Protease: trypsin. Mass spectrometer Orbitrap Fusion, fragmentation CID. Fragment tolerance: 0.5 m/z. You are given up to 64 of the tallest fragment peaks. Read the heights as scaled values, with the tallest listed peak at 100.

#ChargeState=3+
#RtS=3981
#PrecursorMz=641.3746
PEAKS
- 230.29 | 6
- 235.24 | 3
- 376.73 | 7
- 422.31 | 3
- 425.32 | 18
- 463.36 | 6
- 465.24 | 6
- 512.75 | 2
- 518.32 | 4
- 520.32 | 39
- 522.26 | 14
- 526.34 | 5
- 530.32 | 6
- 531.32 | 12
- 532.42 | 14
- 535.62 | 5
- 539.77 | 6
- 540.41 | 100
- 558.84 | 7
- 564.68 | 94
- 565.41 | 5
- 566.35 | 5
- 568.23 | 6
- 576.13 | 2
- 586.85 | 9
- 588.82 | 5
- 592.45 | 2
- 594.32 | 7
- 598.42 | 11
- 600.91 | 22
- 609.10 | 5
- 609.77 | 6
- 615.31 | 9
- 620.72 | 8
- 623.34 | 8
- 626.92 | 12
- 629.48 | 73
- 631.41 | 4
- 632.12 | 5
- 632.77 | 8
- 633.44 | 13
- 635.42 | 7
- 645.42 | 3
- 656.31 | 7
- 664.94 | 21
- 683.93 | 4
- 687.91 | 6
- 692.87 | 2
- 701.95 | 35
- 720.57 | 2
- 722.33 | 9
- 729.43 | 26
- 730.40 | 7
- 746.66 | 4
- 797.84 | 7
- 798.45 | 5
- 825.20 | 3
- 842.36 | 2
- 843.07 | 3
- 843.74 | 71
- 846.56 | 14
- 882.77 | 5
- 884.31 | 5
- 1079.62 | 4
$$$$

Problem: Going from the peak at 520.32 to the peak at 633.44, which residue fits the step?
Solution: Between the peaks lies a gap of 113.12, matching leucine or isoleucine (L/I), for which the residue mass is 113.08.

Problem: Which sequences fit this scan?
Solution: (ac)-STPHEQK(tmt)PLIGSK(tmt)
Probability correct: 99%
Competing matches: none

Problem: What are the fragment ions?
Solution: 463.36 = y2, 520.32 = y3, 633.44 = y4, 746.66 = y5, 843.74 = y6, 422.31 = y6^2, 600.91 = y7^2, 664.94 = y8^2, 729.43 = y9^2, 532.42 = y10^3, 846.56 = y11^2, 564.68 = y11^3, 598.42 = y12^3, 465.24 = b4, 594.32 = b5, 722.33 = b6, 1079.62 = b7, 540.41 = b7^2, 588.82 = b8^2, 645.42 = b9^2, 701.95 = b10^2, 531.32 = b7-18^2

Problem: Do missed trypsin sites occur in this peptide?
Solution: None present.

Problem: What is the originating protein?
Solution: Splicing factor Cactin (PAPYR_9748, A0ABQ8UEU6), residues 2 to 14.

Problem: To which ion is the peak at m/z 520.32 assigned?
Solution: m/z 520.32 is due to y3, that is, the last 3 residues (GSK), charge 1+.